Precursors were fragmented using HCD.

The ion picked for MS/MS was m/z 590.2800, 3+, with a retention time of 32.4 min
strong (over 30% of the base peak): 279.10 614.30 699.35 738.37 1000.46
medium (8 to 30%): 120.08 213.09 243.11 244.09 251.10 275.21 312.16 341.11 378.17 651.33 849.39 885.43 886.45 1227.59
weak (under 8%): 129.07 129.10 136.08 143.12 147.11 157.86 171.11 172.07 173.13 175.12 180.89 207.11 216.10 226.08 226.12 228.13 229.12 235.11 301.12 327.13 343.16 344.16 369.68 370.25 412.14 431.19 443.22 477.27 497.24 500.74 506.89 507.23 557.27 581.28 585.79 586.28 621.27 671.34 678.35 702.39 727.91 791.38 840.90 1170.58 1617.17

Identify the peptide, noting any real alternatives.
1. AGNEGLGGIDFSSSSDKK - 0.90

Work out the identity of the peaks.
y1 147.11
y2 275.21
y4 477.27
y6 651.33
y7 738.37
y7++ 369.68
y8 885.43
y8++ 443.22
y9 1000.46
y9++ 500.74
y10++ 557.27
y11 1170.58
y11++ 585.79
y12 1227.59
y12++ 614.30
y14++ 699.35
y17++ 849.39
b2 129.07
b3 243.11
y1-H2O 129.10
y17-NH3++ 840.90
b3-NH3 226.08
b5-NH3 412.14
int. GL-CO 143.12
int. GL 171.11
int. GN 172.07
int. FS-CO 207.11
int. NE-CO 216.10
int. GLG 228.13
int. ID 229.12
int. FS 235.11
int. NE 244.09
int. GNE 301.12
int. GGID 343.16
imm. F 120.08

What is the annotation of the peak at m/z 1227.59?
For m/z 1227.59, the assignment is y12: the last 12 residues (GGIDFSSSSDKK), charge 1+.